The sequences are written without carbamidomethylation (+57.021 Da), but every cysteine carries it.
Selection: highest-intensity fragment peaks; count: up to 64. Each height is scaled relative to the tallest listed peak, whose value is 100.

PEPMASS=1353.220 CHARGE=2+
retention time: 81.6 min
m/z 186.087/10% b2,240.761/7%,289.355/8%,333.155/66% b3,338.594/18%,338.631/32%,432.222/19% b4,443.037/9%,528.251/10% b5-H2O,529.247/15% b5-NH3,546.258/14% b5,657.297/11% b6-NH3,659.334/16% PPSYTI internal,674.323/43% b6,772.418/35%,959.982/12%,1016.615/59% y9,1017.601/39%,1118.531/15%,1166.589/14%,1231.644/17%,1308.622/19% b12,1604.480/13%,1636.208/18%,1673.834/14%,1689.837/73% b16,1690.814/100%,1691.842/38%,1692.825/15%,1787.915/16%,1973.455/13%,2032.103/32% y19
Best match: NAFVNQPTADLHPNGLPPSYTIILL (good)
PTMs: none; Elemental formula: C125H193N31O36; Matched intensity: 47%; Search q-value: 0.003; From protein: Collagen alpha-1(XII) chain (COL12A1, Q99715); Residues: 2558-2582; Neutral mass: 2704.425 Da; Cleavage: one end was not made by the enzyme

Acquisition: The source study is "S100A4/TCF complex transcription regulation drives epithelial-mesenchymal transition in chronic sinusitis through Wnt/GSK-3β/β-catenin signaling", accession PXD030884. Species sampled: Homo sapiens. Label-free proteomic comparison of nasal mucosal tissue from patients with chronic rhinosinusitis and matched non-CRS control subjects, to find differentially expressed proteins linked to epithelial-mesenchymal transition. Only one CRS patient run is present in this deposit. Experimental condition: material: nasal mucosa tissue; clinical group: chronic rhinosinusitis. The sample was digested using trypsin. MS instrument: Q Exactive HF | fragmentation: HCD.